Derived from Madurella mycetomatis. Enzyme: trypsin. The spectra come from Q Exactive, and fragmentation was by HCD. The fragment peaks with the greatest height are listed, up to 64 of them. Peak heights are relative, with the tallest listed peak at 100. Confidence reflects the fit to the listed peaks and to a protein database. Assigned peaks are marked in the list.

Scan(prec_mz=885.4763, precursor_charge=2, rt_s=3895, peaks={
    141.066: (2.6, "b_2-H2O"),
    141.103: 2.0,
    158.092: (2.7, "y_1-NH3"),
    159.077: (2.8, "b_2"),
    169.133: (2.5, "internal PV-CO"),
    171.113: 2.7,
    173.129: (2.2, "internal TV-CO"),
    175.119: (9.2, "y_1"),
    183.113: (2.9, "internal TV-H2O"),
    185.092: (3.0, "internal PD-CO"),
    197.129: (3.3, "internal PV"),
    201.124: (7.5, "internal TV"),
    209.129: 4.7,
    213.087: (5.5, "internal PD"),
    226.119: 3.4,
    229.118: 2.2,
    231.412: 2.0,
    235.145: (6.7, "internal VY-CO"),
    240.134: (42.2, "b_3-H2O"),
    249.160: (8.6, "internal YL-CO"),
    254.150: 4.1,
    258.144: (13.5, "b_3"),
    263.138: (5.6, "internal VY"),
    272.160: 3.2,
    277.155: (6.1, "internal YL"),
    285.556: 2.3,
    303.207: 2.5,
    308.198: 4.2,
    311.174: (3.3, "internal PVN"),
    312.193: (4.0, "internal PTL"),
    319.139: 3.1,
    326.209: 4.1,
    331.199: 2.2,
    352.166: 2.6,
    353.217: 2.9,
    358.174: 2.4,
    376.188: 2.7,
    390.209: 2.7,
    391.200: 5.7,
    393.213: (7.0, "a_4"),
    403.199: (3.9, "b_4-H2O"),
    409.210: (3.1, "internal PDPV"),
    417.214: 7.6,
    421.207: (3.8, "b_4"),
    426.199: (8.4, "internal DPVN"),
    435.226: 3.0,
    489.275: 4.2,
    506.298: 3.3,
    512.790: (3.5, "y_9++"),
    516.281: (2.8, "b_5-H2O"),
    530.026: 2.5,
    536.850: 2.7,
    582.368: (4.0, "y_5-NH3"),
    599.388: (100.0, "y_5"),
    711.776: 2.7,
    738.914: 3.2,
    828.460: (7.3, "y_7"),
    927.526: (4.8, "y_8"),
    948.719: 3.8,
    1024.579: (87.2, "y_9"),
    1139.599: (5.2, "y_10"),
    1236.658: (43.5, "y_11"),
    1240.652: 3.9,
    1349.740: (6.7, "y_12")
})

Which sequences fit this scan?
1. GTVYLPDPVNDPTLIR (99%)

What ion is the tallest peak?
The annotation at m/z 599.388 is y_5, which stands for the last 5 residues (PTLIR), charge 1+.